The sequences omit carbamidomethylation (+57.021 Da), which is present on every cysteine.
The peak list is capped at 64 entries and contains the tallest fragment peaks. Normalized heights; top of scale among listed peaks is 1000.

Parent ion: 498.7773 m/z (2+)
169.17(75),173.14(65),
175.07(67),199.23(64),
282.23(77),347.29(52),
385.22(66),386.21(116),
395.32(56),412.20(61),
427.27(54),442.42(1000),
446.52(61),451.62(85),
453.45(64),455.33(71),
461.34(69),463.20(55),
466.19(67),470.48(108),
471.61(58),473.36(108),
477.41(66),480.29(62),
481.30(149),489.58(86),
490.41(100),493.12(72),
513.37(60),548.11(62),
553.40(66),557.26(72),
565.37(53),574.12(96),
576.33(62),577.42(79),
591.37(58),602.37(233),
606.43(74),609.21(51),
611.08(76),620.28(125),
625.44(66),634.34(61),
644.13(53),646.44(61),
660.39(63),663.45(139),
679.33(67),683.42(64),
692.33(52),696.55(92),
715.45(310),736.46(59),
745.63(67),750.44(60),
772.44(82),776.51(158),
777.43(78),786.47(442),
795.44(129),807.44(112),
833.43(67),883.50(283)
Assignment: IPALESGGPR, 99%
Modifications: none
Calculated mass: 995.5400 Da
Precursor error: +0.1 ppm
Bonds covered: 6 of 9
Order taken from the database: G7-R10
Peak annotations: 282.23 = b3; 386.21 = y4; 395.32 = b4; 442.42 = y9²⁺; 455.33 = y5-H2O; 473.36 = y5; 489.58 = precursor-H2O²⁺; 602.37 = y6; 715.45 = y7; 786.47 = y8; 883.50 = y9

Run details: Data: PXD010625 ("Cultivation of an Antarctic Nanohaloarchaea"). Sample conditions: run type: fraction series; organism: Candidatus Nanohaloarchaeum antarcticus with Halorubrum lacusprofundi (enrichment co-culture); material: cells (whole cell protein extract); extract: SDS-PAGE gel slice, in-gel trypsin digest; fraction: gel slice 95-175 kDa. Digested with trypsin. Instrument: Orbitrap Fusion Lumos. Fragment m/z values are accurate only to about 0.5.